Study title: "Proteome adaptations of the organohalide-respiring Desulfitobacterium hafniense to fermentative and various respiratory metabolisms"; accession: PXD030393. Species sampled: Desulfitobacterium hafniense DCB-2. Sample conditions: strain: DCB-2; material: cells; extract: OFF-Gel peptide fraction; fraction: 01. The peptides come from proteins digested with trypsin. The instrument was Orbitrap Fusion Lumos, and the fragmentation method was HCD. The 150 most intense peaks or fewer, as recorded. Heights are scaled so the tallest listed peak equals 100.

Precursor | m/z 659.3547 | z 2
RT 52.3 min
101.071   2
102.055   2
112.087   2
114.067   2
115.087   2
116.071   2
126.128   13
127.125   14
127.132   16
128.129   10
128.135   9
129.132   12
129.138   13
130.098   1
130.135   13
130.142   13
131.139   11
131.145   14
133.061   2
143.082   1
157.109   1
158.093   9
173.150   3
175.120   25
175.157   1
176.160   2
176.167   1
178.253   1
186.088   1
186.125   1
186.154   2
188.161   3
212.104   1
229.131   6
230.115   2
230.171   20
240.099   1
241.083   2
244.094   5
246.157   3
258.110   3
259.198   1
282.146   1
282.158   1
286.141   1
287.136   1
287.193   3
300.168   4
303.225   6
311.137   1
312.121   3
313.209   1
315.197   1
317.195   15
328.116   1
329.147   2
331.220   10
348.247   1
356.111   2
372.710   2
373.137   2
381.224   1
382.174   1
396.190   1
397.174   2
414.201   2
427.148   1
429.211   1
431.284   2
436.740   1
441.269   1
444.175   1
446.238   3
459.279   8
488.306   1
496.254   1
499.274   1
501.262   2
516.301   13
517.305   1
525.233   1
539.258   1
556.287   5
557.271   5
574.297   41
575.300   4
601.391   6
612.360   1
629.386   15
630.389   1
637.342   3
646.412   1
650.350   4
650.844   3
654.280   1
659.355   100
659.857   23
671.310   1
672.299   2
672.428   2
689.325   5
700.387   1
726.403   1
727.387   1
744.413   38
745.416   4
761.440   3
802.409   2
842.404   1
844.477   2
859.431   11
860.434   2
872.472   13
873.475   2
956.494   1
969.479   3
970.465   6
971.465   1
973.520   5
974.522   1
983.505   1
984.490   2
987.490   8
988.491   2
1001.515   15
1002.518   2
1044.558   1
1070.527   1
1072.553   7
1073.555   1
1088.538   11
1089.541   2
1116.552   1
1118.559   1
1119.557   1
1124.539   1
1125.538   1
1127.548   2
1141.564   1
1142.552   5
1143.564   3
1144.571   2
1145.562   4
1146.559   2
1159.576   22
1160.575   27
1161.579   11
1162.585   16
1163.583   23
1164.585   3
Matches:
1. [TMT6plex]-TQGLDQEAAR (prob. 0.99)
PTMs: a TMT 6/10/11-plex tag on the N-terminus
Chemical formula: C51[13C]4H93N16[15N]O20
Calculated mass: 1316.6887 Da
Precursor mass error: +4.6 ppm
Explained intensity: 76%
Taxon: Desulfitobacterium hafniense
Observed mass: 1316.695 Da
Fragment matches: 659.355 (p 2+), 574.297 (y5), 744.413 (b5), 175.120 (y1), 659.857 (p 2+ M+1), 230.171 (cleaved tag), 127.132 (reporter), 629.386 (b4), 317.195 (y3), 1001.515 (b7), 131.145 (reporter), 127.125 (reporter), 129.138 (reporter), 130.142 (reporter), 130.135 (reporter), 516.301 (b3), 872.472 (b6), 126.128 (reporter), 129.132 (reporter), 131.139 (reporter), 859.431 (y8), 128.129 (reporter), 331.220 (b1), 128.135 (reporter), 158.093 (y1-NH3), 459.279 (b2), 987.490 (y9), 1072.553 (b8), 601.391 (a4), 970.465 (y9-NH3), 229.131 (y2-NH3), 303.225 (a1), 557.271 (y5-NH3), 556.287 (y5-H2O), 973.520 (a7), 244.094 (internal DQ), 689.325 (y6), 650.350 (p-H2O 2+), 300.168 (y3-NH3), 745.416 (b5 M+1), 575.300 (y5 M+1), 246.157 (y2), 258.110 (internal QE), 446.238 (y4), 969.479 (y9-H2O), 373.137 (internal DQE), 431.284 (a2), 115.087 (internal AA-CO), 802.409 (y7), 844.477 (a6), 414.201 (internal QGLD), 1002.518 (b7 M+1), 672.299 (y6-NH3), 329.147 (internal QEA), 102.055 (imm(E)), 984.490 (b7-NH3), 230.115 (internal QE-CO), 112.087 (imm(R-NH3)), 873.475 (b6 M+1), 860.434 (y8 M+1), 101.071 (imm(Q)), 988.491 (y9 M+1), 1073.555 (b8 M+1), 441.269 (b2-H2O), 630.389 (b4 M+1), 311.137 (internal QEA-H2O), 286.141 (internal GLD), 726.403 (b5-H2O), 143.082 (internal AA), 240.099 (internal QE-H2O), 1044.558 (a8), 488.306 (a3), 727.387 (b5-NH3), 186.088 (internal QG), 444.175 (internal DQEA), 429.211 (y4-NH3), 971.465 (y9-NH3 M+1), 612.360 (b4-NH3), 157.109 (y1-H2O), 517.305 (b3 M+1), 671.310 (y6-H2O), 983.505 (b7-H2O), 842.404 (y8-NH3), 499.274 (b3-NH3), 974.522 (a7 M+1)